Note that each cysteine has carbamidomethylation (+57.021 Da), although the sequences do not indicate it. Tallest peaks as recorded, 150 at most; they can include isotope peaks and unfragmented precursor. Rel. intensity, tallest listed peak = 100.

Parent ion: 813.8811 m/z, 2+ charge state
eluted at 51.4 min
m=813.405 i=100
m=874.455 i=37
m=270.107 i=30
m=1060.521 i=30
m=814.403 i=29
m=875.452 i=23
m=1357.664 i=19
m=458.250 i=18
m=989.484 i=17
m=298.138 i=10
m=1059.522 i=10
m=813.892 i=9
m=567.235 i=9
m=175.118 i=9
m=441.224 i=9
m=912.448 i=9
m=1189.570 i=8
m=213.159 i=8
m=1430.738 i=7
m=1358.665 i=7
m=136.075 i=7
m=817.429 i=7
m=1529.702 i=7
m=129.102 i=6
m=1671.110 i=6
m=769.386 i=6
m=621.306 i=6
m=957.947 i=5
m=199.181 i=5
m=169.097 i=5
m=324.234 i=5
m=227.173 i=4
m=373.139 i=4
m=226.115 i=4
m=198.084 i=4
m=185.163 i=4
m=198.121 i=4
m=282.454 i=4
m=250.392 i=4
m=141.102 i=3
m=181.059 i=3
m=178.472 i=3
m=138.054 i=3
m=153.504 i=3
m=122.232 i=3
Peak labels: y1 +R 175.118, y3 +PW 458.250, y4 +Y 621.306, y6 +PV 817.429, y7 +G 874.455, y8 +N[+0.9840] 989.484, y9 +A 1060.521, y10 +E 1189.570, y12 +PA 1357.664, y14 +GD 1529.702, b3 +PGD 270.107, b6 +PAE 567.235, y3-NH3 441.224, PA-CO internal 141.102, PA internal 169.097, PAE internal 298.138, imm(Y) 136.075, y7 iso1 875.452, y12 iso1 1358.665
Suggested sequence: PGDPAEAN[+0.9840]GPVYPWR
Confidence: 99%
Alternatives: none
Calculated mass: 1625.7474 Da
Explained intensity: 51%
Species: Homo sapiens

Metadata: The specimen is from Homo sapiens. Experimental condition: material: urine; method: MStern blot, Q Exactive, 75 min gradient, DDA. The protease here was trypsin. Fragmentation type: HCD.